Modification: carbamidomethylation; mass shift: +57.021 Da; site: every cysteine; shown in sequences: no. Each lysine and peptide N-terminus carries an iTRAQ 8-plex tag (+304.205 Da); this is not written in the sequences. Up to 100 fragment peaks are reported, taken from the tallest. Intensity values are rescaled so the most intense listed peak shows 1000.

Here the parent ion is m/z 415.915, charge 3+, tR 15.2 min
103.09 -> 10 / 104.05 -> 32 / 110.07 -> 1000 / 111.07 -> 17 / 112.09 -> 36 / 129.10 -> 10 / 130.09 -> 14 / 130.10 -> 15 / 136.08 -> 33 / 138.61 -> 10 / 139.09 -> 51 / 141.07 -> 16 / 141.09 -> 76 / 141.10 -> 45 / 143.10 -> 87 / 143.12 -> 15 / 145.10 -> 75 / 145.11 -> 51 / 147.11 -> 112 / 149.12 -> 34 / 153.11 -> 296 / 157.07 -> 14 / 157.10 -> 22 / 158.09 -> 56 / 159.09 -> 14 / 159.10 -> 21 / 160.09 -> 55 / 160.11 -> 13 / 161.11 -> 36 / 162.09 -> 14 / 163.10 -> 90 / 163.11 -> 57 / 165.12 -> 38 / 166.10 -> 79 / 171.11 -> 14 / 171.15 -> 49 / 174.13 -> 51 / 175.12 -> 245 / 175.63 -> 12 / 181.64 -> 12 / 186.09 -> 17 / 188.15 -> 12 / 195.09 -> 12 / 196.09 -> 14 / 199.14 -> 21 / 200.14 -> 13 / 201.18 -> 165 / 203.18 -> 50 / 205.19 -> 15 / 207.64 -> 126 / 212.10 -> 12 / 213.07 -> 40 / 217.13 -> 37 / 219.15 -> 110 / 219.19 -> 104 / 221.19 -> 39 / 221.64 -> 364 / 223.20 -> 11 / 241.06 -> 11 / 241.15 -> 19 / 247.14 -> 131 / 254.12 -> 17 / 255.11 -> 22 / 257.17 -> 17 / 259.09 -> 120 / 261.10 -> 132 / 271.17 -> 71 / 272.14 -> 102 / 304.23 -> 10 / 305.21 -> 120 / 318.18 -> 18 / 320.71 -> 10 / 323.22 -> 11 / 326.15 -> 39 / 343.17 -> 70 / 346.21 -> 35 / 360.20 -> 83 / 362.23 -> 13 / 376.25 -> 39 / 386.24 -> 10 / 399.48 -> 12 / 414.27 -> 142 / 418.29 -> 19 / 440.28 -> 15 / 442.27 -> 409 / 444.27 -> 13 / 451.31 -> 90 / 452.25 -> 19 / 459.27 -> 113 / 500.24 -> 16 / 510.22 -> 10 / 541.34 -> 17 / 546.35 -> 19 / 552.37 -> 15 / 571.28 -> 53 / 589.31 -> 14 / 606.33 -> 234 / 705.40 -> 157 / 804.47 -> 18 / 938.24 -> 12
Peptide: HVVFVANR
Confidence: 0.98
Modifications: only the fixed ones; Monoisotopic mass: 1244.7296 Da; Cleavages seen: 6 of 7; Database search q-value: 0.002; From protein: 40S ribosomal protein S7 (PCOR1329_LOCUS21439, A0ABN9RNP8); Residues: 115-122; Order not shown by the fragments: A6-N7
Peak annotations: 110.07 [immonium H]; 112.09 [immonium R-NH3]; 143.12 [VA-CO internal]; 158.09 [y1-NH3]; 171.11 [VA internal]; 171.15 [VV-CO internal]; 175.12 [y1]; 186.09 [AN internal]; 199.14 [VV internal]; 219.15 [VF-CO internal]; 221.64 [b1^2+]; 247.14 [VF internal]; 271.17 [b2^2+]; 272.14 [y2-NH3]; 318.18 [FVA internal]; 320.71 [b3^2+]; 343.17 [y3-NH3]; 346.21 [VVF internal]; 360.20 [y3]; 414.27 [a1]; 442.27 [b1]; 459.27 [y4]; 541.34 [b2]; 589.31 [y5-NH3]; 606.33 [y5]; 705.40 [y6]; 804.47 [y7]

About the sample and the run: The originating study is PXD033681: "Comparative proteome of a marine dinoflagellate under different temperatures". The specimen is from Prorocentrum donghaiense. Trizol protein extraction, reduction/alkylation, trypsin digestion, C18 desalting, iTRAQ 8-plex labelling, high-pH reversed-phase fractionation, nano-LC-MS/MS on a Q Exactive. Conditions of this sample: material: cells; medium: K medium in filtered seawater (30 psu); itraq mix: 19, 22, 25 and 28 °C, two biological replicates each. Proteolysis: trypsin. The fragmentation method was HCD, and the measurements were made on Q Exactive.